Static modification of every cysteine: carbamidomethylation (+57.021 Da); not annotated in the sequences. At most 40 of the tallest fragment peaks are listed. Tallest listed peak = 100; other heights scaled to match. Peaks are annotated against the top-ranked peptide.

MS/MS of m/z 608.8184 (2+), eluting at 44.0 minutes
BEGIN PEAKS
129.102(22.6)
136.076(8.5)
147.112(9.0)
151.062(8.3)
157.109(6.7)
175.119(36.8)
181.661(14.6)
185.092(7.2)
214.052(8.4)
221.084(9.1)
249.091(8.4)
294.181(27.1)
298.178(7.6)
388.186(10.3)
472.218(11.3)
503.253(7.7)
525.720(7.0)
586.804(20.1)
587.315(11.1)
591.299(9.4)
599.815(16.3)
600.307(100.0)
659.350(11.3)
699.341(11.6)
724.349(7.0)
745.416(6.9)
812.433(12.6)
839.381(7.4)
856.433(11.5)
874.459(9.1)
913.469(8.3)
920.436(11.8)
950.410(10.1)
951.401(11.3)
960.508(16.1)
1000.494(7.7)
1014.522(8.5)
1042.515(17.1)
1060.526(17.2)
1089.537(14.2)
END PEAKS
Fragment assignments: {"175.119": "y1+ +R", "745.416": "y6+", "874.459": "y7+ +E", "1060.526": "y9+ +GE", "472.218": "b4+", "699.341": "b6+ +IN", "812.433": "b7+ +L", "913.469": "b8+ +T", "1042.515": "b9+ +E", "157.109": "y1-H2O+", "388.186": "y3-NH3+", "1014.522": "a9+", "599.815": "parent-H2O++", "600.307": "parent-NH3++"}
Peptide call: RGEEINLTER
Confidence in the match: 99%
Alternatives: n/a
Chemical formula: C49H85N17O19
Species: Mycobacterium tuberculosis
Observed mass: 1215.622 Da
Stretches of unproven order: G2-E3, I5-N6

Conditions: Sample: Mycobacterium tuberculosis H37Rv. Digestion of the proteins employed trypsin. The data come from Orbitrap Eclipse.